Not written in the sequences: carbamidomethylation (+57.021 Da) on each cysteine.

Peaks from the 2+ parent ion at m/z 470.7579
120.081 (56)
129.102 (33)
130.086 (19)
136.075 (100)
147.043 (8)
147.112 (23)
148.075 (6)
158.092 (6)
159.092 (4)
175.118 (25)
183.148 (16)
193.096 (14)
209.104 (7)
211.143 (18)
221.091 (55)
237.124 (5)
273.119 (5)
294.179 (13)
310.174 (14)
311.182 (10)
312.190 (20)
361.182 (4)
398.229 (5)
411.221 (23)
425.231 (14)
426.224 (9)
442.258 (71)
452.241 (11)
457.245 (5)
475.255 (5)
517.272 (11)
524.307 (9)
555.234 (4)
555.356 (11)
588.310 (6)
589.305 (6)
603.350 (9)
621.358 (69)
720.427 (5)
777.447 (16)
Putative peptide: YGVPLTYK
Assignment confidence: confident
Modifications: none
Molecular formula: C46H69N9O12
Share of listed intensity explained: 62%
Order taken from the database: none
Ion assignments:
- 129.102: y1-H2O
- 130.086: y1-NH3
- 136.075: imm. Y
- 147.112: y1
- 183.148: internal PL-CO
- 193.096: a2
- 211.143: internal PL
- 221.091: b2
- 294.179: internal PLT-H2O
- 310.174: y2
- 311.182: y5++
- 312.190: internal PLT
- 411.221: y3
- 475.255: internal PLTY
- 524.307: y4
- 603.350: y5-H2O
- 621.358: y5
- 720.427: y6
- 777.447: y7

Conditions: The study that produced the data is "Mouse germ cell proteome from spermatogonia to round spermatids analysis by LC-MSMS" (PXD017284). Origin (species): Mus musculus. Sample details: material: male germ cells; fraction: fraction 4. Protein cleavage by trypsin. Run on Q Exactive HF, fragmented with HCD.